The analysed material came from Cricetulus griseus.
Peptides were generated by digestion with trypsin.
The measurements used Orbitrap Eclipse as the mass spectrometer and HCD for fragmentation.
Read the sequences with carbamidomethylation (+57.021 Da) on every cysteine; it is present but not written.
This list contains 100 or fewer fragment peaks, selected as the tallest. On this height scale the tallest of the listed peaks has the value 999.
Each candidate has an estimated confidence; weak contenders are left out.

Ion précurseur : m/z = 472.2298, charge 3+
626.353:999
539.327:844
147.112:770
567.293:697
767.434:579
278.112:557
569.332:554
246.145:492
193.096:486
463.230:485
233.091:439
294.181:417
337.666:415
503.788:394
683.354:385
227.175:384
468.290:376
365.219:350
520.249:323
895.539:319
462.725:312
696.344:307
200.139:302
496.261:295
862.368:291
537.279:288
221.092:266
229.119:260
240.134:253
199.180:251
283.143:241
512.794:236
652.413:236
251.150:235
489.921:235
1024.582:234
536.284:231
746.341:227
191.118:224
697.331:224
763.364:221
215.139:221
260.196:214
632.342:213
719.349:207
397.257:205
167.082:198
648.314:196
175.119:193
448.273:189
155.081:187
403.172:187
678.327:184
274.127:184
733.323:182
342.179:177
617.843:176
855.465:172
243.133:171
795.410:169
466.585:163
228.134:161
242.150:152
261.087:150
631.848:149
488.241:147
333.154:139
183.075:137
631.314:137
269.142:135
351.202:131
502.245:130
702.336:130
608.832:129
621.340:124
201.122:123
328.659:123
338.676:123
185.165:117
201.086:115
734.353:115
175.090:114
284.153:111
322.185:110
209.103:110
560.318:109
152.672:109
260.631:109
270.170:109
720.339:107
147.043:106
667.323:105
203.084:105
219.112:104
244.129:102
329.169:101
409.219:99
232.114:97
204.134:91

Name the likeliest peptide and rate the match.
GPHLDQAEAMAFK (99%)

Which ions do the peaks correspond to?
147.112 y1; 155.081 b2; 260.631 b5^2+; 274.127 b3-H2O; 284.153 y5^2+; 294.181 y2; 365.219 y3; 496.261 y4; 502.245 b5-H2O; 520.249 b5; 567.293 y5; 648.314 b6; 678.327 y6-H2O; 696.344 y6; 719.349 b7

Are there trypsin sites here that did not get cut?
No missed sites.

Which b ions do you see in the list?
b2, b5, b6 and b7.

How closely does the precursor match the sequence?
Referenced to the computed m/z of 472.2310, the error is -2.5 ppm.

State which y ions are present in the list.
y1, y2, y3, y4, y5 and y6.